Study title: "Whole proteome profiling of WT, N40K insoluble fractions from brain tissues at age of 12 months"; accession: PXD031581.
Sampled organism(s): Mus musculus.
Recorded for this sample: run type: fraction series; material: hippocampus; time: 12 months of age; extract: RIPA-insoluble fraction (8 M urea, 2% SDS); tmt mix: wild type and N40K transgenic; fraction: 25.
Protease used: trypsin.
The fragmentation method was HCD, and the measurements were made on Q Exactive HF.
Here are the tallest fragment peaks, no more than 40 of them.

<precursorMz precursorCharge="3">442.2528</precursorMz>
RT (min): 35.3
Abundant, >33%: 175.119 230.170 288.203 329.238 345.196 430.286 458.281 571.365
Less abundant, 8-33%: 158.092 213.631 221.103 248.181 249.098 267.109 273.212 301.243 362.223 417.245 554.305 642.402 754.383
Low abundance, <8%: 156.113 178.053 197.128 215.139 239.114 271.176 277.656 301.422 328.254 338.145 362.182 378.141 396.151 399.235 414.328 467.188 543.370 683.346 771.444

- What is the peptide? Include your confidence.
  * (tmt)-N(deam)IIAEHEIR - 0.99

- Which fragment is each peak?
  y1-NH3+ = 158.092, y1+ = 175.119, intact tag = 230.170, int(EH-CO) = 239.114, int(EH-H2O) = 249.098, int(EH) = 267.109, y2-NH3+ = 271.176, y4++ = 277.656, y2+ = 288.203, int(AEH) = 338.145, b1+ = 345.196, int(EHE-H2O) = 378.141, int(EHE) = 396.151, y3-H2O+ = 399.235, y3+ = 417.245, a2+ = 430.286, b2+ = 458.281, int(AEHE) = 467.188, a3+ = 543.370, y4+ = 554.305, b3+ = 571.365, b4+ = 642.402, y5+ = 683.346, y6+ = 754.383, b5+ = 771.444

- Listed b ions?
  b1, b2, b3, b4 and b5.

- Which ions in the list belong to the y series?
  y1, y2, y3, y4, y5 and y6.

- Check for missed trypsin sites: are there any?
  None were missed.